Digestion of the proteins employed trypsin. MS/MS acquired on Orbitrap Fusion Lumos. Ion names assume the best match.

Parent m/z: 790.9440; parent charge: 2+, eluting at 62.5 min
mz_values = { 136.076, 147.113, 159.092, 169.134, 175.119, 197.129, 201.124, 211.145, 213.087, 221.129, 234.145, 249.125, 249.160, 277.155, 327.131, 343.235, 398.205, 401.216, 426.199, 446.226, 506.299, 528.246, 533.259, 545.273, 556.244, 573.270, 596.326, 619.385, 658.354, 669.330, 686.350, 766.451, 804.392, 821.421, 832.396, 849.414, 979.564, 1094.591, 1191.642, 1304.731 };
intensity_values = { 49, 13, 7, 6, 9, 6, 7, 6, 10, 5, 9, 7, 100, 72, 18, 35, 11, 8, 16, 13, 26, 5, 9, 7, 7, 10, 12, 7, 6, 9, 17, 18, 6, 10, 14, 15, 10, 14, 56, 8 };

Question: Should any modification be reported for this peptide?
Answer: No, nothing to report.

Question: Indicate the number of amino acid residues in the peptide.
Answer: 13 residues.

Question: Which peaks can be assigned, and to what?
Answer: 136.08 imm(Y), 147.11 y1, 169.13 int PV-28, 197.13 int PV, 211.15 int IP, 213.09 int PD, 249.16 a2, 277.16 b2, 327.13 int PDN, 343.24 y3, 426.20 int PDNV, 506.30 y4, 573.27 int PDNVF, 596.33 y10^2, 619.39 y5, 686.35 int PDNVFL, 766.45 y6, 979.56 y8, 1094.59 y9, 1191.64 y10, 1304.73 y11

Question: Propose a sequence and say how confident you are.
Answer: YLIPDNVFLYPVK [firm, 99%]

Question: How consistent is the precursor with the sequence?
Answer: The error is +5.3 ppm relative to the theoretical m/z of 790.9398.

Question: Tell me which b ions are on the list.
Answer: b2.

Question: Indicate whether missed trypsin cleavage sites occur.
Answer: No, none.